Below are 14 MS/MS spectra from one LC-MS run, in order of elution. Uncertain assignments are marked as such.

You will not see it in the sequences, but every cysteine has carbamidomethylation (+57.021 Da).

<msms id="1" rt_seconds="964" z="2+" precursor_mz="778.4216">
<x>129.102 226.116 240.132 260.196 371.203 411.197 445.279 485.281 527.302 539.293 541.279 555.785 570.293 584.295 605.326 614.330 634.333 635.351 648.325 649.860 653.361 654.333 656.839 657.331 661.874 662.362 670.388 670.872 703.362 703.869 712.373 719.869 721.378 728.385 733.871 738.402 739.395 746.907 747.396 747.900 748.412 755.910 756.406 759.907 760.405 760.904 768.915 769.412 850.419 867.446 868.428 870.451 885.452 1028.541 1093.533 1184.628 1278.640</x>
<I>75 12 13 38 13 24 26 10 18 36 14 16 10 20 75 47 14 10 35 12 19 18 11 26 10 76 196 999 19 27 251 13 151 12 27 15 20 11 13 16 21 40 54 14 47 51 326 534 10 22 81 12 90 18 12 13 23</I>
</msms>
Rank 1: VDRRGTAEPQGQKL picked at isotope +1
Certainty: very strong
Alternatives: none
Formula: C64H111N23O22
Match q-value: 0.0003
Protein: Phosphatidylserine lipase ABHD16A (ABHD16A, O95870)
Order not fixed by the main ion series: G5-A7, P9-Q10
Peaks accounted for:
int(PQ)	226.116
y2	260.196
b3	371.203
int(PQGQ)	411.197
y4	445.279
b4	527.302
int(PQGQK)	539.293
b10^2+	555.785
b11^2+	584.295
b12^2+	648.325
y6-NH3	653.361
y12-NH3^2+	662.362
y6	670.388
y12^2+	670.872
b13-H2O^2+	703.362
b13-H2O^2+ isotope	703.869
b13^2+	712.373
y13-NH3^2+	719.869
y13^2+	728.385
b7-H2O	738.402
b7	756.406
precursor-H2O^2+	768.915
precursor-NH3^2+	769.412
b8-H2O	867.446
b8-NH3	868.428
b8	885.452
y10	1028.541
b10-NH3	1093.533
y11	1184.628

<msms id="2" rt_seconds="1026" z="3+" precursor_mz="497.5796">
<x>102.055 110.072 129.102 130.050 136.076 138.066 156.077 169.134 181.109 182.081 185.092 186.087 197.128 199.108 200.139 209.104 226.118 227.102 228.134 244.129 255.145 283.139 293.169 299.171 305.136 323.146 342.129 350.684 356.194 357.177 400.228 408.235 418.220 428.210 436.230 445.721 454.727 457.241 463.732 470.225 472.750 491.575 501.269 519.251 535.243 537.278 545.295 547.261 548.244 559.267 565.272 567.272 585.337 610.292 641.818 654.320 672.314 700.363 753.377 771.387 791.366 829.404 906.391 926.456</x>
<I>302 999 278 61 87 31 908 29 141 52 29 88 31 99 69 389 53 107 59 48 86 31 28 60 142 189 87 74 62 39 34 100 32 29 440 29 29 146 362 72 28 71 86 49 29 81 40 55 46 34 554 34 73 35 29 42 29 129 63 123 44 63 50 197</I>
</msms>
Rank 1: HANLEPEDKTTVH
Certainty: very strong
Alternatives: none
Formula: C63H99N19O23
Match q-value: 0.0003
Protein: ATP-dependent DNA helicase Q1 (RECQL, P46063)
Order not fixed by the main ion series: H1-A2
Peaks accounted for:
imm. E	102.055
imm. H	110.072
y1-H2O	138.066
y1	156.077
a2	181.109
int(AN)	186.087
int(EP-CO)	199.108
int(NL-CO)	200.139
b2	209.104
int(EP)	227.102
int(NL)	228.134
int(DK)	244.129
y2	255.145
b5^2+	283.139
y5^2+	293.169
int(ANL)	299.171
b3-H2O	305.136
b3	323.146
int(PED)	342.129
y6^2+	350.684
y3	356.194
int(NLE)	357.177
a4	408.235
b4-H2O	418.220
b4	436.230
y8-H2O^2+	454.727
y4	457.241
y8^2+	463.732
int(PEDK)	470.225
precursor-H2O^3+	491.575
y9-H2O^2+	519.251
a5	537.278
b5-H2O	547.261
b5-NH3	548.244
b10-H2O^2+	559.267
b5	565.272
y5	585.337
y11^2+	641.818
y6	700.363
b7	791.366
y7	829.404
b8	906.391
y8	926.456

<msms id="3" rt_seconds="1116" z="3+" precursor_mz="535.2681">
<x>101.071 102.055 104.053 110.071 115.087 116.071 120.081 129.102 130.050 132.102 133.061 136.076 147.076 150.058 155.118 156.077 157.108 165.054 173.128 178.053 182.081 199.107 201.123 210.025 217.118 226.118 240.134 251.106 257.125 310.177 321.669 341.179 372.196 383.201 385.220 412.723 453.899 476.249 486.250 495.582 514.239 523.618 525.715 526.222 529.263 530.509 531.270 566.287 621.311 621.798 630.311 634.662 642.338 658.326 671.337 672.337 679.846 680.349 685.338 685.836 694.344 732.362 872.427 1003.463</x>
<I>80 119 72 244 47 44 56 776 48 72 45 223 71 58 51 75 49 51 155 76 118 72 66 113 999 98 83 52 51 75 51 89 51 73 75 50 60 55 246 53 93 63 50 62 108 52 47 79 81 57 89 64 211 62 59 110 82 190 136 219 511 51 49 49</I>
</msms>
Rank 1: RPEMKTEMKQGAPT
Certainty: very strong
Alternatives: none
Formula: C66H114N20O22S2
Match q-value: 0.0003
Protein: Heterogeneous nuclear ribonucleoprotein U-like protein 1 (HNRNPUL1, Q9BUJ2)
Order not fixed by the main ion series: R1-E3, G11-A12, P13-T14
Peaks accounted for:
imm. Q	101.071
y1-H2O	102.055
imm. M	104.053
y2-H2O	199.107
y2	217.118
int(GAP)	226.118
int(QGA)	257.125
b5^2+	321.669
b6^2+	372.196
b3	383.201
int(KQGA)	385.220
a4	486.250
b4	514.239
precursor-H2O^3+	529.263
b9^2+	566.287
b10-H2O^2+	621.311
b10-NH3^2+	621.798
b10^2+	630.311
b5	642.338
b12-H2O^2+	685.338
b12-NH3^2+	685.836
b12^2+	694.344
y7	732.362
b7	872.427
b8	1003.463

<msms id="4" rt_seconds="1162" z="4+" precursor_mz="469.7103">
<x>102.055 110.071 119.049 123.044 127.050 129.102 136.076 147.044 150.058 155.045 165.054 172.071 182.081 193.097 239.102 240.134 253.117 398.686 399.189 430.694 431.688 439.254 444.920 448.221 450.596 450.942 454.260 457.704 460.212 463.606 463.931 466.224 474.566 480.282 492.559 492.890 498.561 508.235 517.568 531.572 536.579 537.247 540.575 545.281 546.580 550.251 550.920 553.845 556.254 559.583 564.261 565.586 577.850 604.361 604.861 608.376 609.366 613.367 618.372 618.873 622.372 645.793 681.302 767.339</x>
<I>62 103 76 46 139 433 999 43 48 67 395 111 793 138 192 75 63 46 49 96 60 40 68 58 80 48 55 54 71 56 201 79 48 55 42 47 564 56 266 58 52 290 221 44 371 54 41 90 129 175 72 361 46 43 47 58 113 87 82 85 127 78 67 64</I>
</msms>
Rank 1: RDRSETDRAGYAN(deam)GSGY
Certainty: moderate
Alternatives: none
Peaks accounted for:
imm. E	102.055
imm. Y	136.076
y1	182.081
y2	239.102
b7^2+	430.694
b13^3+	498.561
b14^3+	517.568
b15^3+	546.580
b10-NH3^2+	564.261
b16^3+	565.586
b11-NH3^2+	645.793
b14-NH3^2+	767.339

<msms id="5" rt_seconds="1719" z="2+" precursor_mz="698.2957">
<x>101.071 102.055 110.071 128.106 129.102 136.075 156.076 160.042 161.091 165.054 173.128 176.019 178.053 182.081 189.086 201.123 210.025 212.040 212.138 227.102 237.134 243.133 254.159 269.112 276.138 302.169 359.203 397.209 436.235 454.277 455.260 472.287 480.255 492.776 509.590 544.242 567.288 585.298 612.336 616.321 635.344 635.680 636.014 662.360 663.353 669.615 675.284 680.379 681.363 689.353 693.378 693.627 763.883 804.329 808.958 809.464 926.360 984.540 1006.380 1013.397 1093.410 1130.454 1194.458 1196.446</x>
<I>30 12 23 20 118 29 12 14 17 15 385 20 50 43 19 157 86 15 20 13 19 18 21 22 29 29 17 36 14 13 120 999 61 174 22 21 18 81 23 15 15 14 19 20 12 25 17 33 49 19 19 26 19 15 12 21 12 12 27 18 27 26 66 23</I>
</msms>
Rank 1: TVTSSDEMM(ox)KSY picked at isotope +1
Certainty: strong
Alternatives: TVTSSDEM(ox)MKSY picked at isotope +1 [very weak]
Positional isomers that this scan does not fully resolve.
Formula: C56H91N13O24S2
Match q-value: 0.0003
Protein: DNA-dependent protein kinase catalytic subunit (PRKDC, P78527)
Order not fixed by the main ion series: T1-V2, S5-D6
Peaks accounted for for the first candidate:
imm. E	102.055
imm. Y	136.075
a2	173.128
y1	182.081
b2	201.123
y2	269.112
b3	302.169
y3	397.209
y4	544.242
y5	675.284
y6	804.329
y8	1006.380
y9	1093.410
y10	1194.458

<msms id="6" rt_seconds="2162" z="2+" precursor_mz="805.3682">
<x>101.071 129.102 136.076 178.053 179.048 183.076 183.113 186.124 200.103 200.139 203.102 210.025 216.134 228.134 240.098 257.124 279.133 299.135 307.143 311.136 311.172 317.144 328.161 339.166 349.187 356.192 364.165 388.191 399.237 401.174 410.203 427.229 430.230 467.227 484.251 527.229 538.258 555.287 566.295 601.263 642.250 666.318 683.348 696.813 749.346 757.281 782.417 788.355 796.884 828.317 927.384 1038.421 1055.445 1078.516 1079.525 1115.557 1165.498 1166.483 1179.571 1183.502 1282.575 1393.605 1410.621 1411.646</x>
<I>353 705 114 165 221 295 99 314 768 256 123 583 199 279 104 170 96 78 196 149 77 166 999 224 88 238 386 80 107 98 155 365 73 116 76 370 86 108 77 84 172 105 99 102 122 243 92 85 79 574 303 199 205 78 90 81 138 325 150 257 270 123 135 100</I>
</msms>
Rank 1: AQQVQQVADDYGKC
Certainty: very strong
Alternatives: none
Formula: C66H104N20O25S
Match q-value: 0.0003
Protein: Probable ATP-dependent RNA helicase DDX17 (DDX17, Q92841)
Order not fixed by the main ion series: A1-Q2
Peaks accounted for:
imm. Q	101.071
imm. Y	136.076
y1	179.048
b2-NH3	183.076
int(GK)	186.124
b2	200.103
int(QV-CO)	200.139
int(QV)	228.134
int(QQ)	257.124
y2	307.143
b3-NH3	311.136
b3	328.161
int(YGK)	349.187
int(QQV)	356.192
y3	364.165
a4	399.237
b4-NH3	410.203
b4	427.229
int(QQVQ)	484.251
y4	527.229
b5-NH3	538.258
b5	555.287
y5	642.250
b6-NH3	666.318
b6	683.348
y12-H2O^2+	696.813
y6	757.281
b7	782.417
y7	828.317
y8	927.384
y9-NH3	1038.421
y9	1055.445
y10-H2O	1165.498
y10-NH3	1166.483
y10	1183.502
y11	1282.575
y12-NH3	1393.605
y12	1410.621

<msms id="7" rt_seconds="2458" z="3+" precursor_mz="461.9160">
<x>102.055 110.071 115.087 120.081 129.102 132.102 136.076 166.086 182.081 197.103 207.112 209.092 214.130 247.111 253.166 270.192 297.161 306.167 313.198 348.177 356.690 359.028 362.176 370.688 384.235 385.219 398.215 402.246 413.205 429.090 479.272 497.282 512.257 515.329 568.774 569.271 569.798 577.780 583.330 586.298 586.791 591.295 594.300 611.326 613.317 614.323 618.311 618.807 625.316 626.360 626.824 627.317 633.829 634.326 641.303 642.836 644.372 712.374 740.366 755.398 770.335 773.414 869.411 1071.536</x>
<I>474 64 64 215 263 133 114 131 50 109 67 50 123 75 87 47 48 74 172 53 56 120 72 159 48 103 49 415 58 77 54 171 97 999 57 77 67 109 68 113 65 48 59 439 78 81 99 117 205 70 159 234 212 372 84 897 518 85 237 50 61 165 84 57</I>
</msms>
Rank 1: VGRPSNEELRNL
Certainty: very strong
Alternatives: none
Formula: C57H98N20O20
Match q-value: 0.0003
Protein: Septin-11 (SEPTIN11, Q9NVA2)
Order not fixed by the main ion series: P4-S5
Peaks accounted for:
imm. E	102.055
a2	129.102
y1	132.102
int(GR)	214.130
int(LR)	270.192
b6-H2O^2+	297.161
b6^2+	306.167
b3	313.198
b7-NH3^2+	362.176
b7^2+	370.688
y3-H2O	384.235
y3-NH3	385.219
int(GRPS)	398.215
y3	402.246
b5-H2O	479.272
b5	497.282
y4	515.329
b10^2+	569.798
a6	583.330
b6-NH3	594.300
b6	611.326
y10^2+	614.323
b11-NH3^2+	618.311
y5-H2O	626.360
b11^2+	626.824
y11-H2O^2+	633.829
y11-NH3^2+	634.326
y11^2+	642.836
y5	644.372
a7	712.374
b7	740.366
y6-H2O	755.398
y6	773.414
b8	869.411
y9	1071.536

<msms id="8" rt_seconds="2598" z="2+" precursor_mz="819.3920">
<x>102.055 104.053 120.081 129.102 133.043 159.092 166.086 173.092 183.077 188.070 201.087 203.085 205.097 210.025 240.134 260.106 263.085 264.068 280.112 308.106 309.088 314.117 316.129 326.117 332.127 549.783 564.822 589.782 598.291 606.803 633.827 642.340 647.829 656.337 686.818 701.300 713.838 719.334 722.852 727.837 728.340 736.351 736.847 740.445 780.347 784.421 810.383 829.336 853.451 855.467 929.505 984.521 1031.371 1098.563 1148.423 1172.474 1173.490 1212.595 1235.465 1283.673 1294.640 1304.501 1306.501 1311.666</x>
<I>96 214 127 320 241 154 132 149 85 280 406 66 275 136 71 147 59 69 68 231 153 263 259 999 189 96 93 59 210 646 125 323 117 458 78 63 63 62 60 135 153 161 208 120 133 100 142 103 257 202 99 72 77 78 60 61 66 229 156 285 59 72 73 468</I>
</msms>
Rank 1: KEVRVQDENNVCF picked at isotope +1
Certainty: very strong
Alternatives: none
Formula: C68H109N21O24S
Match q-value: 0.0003
Protein: ADP-ribosylation factor GTPase-activating protein 1 (ARFGAP1, Q8N6T3)
Order not fixed by the main ion series: K1-Q6
Peaks accounted for:
imm. E	102.055
imm. F	120.081
imm. C(cam)	133.043
y1	166.086
b2-H2O	240.134
int(VC)	260.106
y2-H2O	308.106
y2	326.117
b9^2+	549.783
b10-NH3^2+	598.291
b10^2+	606.803
b11-NH3^2+	647.829
b11^2+	656.337
b12-NH3^2+	727.837
b12-NH3^2+ isotope	728.340
b12^2+	736.351
b12^2+ isotope	736.847
b6	740.445
precursor-NH3^2+	810.383
b7	855.467
b8	984.521
b9	1098.563
b10	1212.595
a11	1283.673
b11-NH3	1294.640
b11	1311.666

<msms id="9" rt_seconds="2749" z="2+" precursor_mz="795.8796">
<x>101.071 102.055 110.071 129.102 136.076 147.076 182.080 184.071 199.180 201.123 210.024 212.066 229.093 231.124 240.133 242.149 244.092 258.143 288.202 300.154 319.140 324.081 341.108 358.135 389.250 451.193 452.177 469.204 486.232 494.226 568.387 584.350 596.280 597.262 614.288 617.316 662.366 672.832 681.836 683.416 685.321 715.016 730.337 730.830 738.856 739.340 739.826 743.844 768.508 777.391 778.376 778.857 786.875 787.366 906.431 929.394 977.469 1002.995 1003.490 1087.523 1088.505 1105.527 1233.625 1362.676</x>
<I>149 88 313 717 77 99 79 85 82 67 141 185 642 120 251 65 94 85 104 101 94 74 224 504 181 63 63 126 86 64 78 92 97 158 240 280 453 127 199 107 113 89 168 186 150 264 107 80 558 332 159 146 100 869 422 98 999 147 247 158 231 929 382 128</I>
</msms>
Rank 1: NNEKQAEDCITRL
Certainty: very strong
Alternatives: none
Formula: C63H107N21O25S
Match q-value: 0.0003
Protein: Glutathione S-transferase LANCL1 (LANCL1, O43813)
Order not fixed by the main ion series: C9-I10
Peaks accounted for:
imm. Q	101.071
imm. E	102.055
b2-NH3	212.066
b2	229.093
int(EK-H2O)	240.133
int(NE)	244.092
int(EK)	258.143
y2	288.202
b3-NH3	341.108
b3	358.135
y3	389.250
b4-NH3	469.204
b4	486.232
b5-H2O	596.280
b5-NH3	597.262
b5	614.288
y10^2+	617.316
y5	662.366
y11-H2O^2+	672.832
y11^2+	681.836
b6	685.321
b12^2+	730.337
y12^2+	738.856
y6	777.391
precursor-H2O^2+	786.875
precursor-NH3^2+	787.366
y7	906.431
b8	929.394
y8	977.469
y9-H2O	1087.523
y9-NH3	1088.505
y9	1105.527
y10	1233.625
y11	1362.676

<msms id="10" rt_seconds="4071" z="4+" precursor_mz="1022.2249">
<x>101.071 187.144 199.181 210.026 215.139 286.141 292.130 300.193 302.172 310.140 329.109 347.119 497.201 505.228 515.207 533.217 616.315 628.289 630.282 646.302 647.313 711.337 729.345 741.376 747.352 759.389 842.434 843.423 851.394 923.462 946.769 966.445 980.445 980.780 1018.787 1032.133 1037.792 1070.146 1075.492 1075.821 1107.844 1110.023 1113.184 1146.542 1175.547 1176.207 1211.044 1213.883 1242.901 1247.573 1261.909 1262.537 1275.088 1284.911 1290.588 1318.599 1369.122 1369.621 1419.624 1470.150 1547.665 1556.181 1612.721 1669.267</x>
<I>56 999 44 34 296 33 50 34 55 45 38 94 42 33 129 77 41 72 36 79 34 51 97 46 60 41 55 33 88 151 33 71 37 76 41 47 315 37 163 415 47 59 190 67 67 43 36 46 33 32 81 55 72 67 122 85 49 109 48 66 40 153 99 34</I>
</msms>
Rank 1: TLSGSDSVILGDTTTSGASDEEDGQPRRAVDNEKEGVQY picked at isotope +2
Certainty: strong
Alternatives: none
Formula: C166H267N49O71
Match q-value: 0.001
Protein: Serine incorporator 3 (SERINC3, Q13530)
Order not fixed by the main ion series: T1-L2, G4-V8, G17-A18, S19-D20, E21-D23, G24-D31, N32-V37, Q38-Y39
Peaks accounted for:
imm. Q	101.071
a2	187.144
b2	215.139
int(LGD)	286.141
y2-H2O	292.130
int(SVI)	300.193
b3	302.172
y2	310.140
int(SGSD)	347.119
b7-H2O	630.282
b8-H2O	729.345
b8	747.352
b9-H2O	842.434
y16^2+	923.462
y26^3+	946.769
y8	966.445
y27^3+	980.445
y27^3+ isotope	980.780
y28^3+	1018.787
y29^3+	1037.792
y30^3+	1075.492
y30^3+ isotope	1075.821
y19^2+	1110.023
y31^3+	1113.184
y21^2+	1211.044
y23^2+	1275.088
y37^3+	1290.588
y24^2+	1318.599
y25^2+	1369.122
y25^2+ isotope	1369.621
y26^2+	1419.624
y27^2+	1470.150
y29-NH3^2+	1547.665
y29^2+	1556.181
y30^2+	1612.721
y31^2+	1669.267

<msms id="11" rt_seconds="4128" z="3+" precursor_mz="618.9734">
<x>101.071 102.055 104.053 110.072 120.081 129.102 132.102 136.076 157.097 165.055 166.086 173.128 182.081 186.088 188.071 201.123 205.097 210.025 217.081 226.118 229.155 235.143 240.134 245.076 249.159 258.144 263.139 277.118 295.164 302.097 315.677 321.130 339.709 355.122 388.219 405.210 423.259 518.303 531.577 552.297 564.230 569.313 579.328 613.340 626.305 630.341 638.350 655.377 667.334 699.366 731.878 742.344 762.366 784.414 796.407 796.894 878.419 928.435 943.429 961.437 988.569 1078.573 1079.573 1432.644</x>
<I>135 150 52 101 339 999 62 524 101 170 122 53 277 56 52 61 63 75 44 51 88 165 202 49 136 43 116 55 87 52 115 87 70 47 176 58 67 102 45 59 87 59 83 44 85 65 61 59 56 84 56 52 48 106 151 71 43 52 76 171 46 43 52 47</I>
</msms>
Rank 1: VGQKLEEQDEFEKIY
Certainty: very strong
Alternatives: none
Formula: C83H127N19O29
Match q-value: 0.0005
Protein: Phosphatidylinositol-3-phosphatase SAC1 (SACM1L, Q9NTJ5)
Order not fixed by the main ion series: Q3-E6, D9-E10
Peaks accounted for:
imm. Q	101.071
imm. E	102.055
imm. F	120.081
a2	129.102
imm. Y	136.076
b2	157.097
y1	182.081
int(GQ)	186.088
int(DE-CO)	217.081
int(EK-H2O)	240.134
int(DE)	245.076
int(EK)	258.144
int(EF)	277.118
y2	295.164
int(FEK)	405.210
y3	423.259
y4	552.297
b6-NH3	638.350
b6	655.377
y5	699.366
b7	784.414
y14^2+	878.419
y7	943.429
b12	1432.644

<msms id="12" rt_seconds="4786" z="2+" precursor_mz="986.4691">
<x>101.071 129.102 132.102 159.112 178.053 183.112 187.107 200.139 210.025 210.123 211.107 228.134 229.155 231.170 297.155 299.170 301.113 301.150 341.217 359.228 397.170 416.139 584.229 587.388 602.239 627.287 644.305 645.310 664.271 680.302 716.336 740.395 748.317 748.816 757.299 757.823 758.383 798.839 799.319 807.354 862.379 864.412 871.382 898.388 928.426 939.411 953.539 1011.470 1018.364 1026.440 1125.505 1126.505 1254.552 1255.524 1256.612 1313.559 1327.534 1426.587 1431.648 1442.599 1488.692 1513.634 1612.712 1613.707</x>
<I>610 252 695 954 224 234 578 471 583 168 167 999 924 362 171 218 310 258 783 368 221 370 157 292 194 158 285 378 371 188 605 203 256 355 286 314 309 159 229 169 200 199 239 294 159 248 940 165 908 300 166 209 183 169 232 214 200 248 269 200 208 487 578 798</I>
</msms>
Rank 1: SVNGEDLSSATHDEAVQVL picked at isotope +1
Certainty: very strong
Alternatives: none
Formula: C81H131N23O34
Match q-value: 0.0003
Protein: Alpha-1-syntrophin (SNTA1, Q13424)
Order not fixed by the main ion series: S1-V2, G4-D6, S8-D13
Peaks accounted for:
imm. Q	101.071
y1	132.102
a2	159.112
b2	187.107
y2	231.170
int(AVQ)	299.170
int(NGE)	301.113
b3	301.150
y3-H2O	341.217
y3	359.228
int(NGED)	416.139
b6-H2O	584.229
b6	602.239
b15-H2O^2+	748.317
b15-H2O^2+ isotope	748.816
b17-NH3^2+	862.379
b9-H2O	871.382
y12	1256.612
b13	1313.559
b14	1442.599
b15	1513.634
b16	1612.712
b16 isotope	1613.707

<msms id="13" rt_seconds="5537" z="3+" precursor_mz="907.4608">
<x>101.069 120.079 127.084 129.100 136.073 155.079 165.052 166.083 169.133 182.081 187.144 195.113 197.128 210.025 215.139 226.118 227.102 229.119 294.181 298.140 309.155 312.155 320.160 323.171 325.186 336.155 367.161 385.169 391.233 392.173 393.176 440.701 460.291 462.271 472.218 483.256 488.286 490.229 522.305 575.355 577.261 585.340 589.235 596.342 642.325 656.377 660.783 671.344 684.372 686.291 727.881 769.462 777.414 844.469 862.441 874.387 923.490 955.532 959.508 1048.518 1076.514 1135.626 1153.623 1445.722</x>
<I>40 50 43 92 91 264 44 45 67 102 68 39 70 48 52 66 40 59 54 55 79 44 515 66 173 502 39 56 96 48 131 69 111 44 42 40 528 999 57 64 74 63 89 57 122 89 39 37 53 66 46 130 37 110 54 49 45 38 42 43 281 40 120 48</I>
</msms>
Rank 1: GGSSHYPPPPVPPPPPVALPEASPGPGY picked at isotope +2
Certainty: strong
Alternatives: none
Formula: C128H184N30O36
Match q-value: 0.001
Protein: YLP motif-containing protein 1 (YLPM1, P49750)
Order not fixed by the main ion series: G1-Y6, P10-V11, P12-L19, P20-A22, P26-G27
Peaks accounted for:
imm. Y	136.073
y1	182.081
int(PPV)	294.181
int(PEA)	298.140
int(PGPG)	309.155
y3	336.155
int(PEAS)	385.169
int(PPPV)	391.233
b8^2+	392.173
y4	393.176
b9^2+	440.701
int(PPPVA)	462.271
int(PPPPV)	488.286
y5	490.229
int(PPPVAL)	575.355
y6	577.261
int(PPPPVP)	585.340
b6	589.235
b7	686.291
y9	874.387
a11	1048.518
b11	1076.514

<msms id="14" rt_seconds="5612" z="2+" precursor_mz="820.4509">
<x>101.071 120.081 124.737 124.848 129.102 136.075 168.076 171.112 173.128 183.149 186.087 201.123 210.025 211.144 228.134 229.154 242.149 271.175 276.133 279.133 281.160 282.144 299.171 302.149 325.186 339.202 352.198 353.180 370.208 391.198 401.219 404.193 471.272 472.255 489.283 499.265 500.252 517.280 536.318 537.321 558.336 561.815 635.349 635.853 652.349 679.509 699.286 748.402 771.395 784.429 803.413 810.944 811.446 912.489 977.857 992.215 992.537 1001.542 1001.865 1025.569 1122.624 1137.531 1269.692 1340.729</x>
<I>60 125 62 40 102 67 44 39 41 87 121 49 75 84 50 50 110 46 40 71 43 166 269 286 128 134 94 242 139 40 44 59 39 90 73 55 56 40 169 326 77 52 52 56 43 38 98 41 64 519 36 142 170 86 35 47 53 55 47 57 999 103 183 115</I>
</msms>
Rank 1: QGLAFPLQPEAQRAL picked at isotope +1
Certainty: very strong
Alternatives: none
Formula: C74H119N21O21
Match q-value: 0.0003
Protein: Twinfilin-2 (TWF2, Q6IBS0)
Order not fixed by the main ion series: Q1-G2, P9-E10, A11-L15
Peaks accounted for:
a1	101.071
imm. F	120.081
b2-H2O	168.076
int(GL)	171.112
int(PL-CO)	183.149
b2	186.087
int(PL)	211.144
int(LQ)	242.149
a3	271.175
b3-H2O	281.160
b3-NH3	282.144
b3	299.171
int(PLQ)	339.202
b4-H2O	352.198
b4-NH3	353.180
b4	370.208
a5	489.283
b5-H2O	499.265
b5-NH3	500.252
b5	517.280
y5	558.336
y10^2+	561.815
y11^2+	635.349
y11^2+ isotope	635.853
y7	784.429
precursor-H2O^2+	810.944
precursor-H2O^2+ isotope	811.446
y8	912.489
y9	1025.569
y10	1122.624
y11	1269.692
y12	1340.729

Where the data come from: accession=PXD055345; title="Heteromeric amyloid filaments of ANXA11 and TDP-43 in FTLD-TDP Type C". The sample was sourced from Homo sapiens. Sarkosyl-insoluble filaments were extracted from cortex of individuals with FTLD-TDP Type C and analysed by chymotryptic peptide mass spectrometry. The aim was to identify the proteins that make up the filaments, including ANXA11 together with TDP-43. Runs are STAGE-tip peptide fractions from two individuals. Sample details: material: prefrontal cortex, sarkosyl-insoluble filament extract; clinical group: FTLD-TDP type C; extract: sarkosyl-insoluble, chymotrypsin digest; fraction: 1. The proteins underwent chymotrypsin digestion. Instrument used: Q Exactive Plus. Fragmentation used: HCD.